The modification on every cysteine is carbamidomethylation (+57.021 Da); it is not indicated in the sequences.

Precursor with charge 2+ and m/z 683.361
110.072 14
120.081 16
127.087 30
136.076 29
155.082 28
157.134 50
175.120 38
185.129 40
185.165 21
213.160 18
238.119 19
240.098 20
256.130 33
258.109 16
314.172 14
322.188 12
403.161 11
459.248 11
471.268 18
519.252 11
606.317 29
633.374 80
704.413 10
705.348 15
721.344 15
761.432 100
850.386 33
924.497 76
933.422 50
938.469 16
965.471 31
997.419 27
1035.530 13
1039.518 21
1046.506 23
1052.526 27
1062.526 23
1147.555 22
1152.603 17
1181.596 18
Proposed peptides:
1. ALEQYGAPVYVR: 99%
Share of listed intensity explained: 46%; Bonds covered: 7 of 11; Taxon: Streptomyces rimosus; Residues whose order the peaks leave open: A1-L2, P8-V11
Fragment matches:
761.432: y7
633.374: y5
924.497: y8
157.134: a2
185.129: b2
175.120: y1
136.076: Imm-Y
240.098: int. EQ-H2O
1181.596: y10
258.109: int. EQ
314.172: b3
1035.530: y9-NH3
704.413: y6

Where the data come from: This sample is of Streptomyces rimosus subsp. rimosus origin. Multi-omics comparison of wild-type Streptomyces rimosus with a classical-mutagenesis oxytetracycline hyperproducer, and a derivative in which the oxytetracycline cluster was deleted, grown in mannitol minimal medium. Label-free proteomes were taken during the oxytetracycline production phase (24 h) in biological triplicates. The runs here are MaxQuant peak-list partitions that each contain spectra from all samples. Sample conditions: material: cells. Digested with trypsin. The instrument was Q Exactive HF. Peaks come from MaxQuant's processed lists, in which most multiply charged fragments are given as 1+.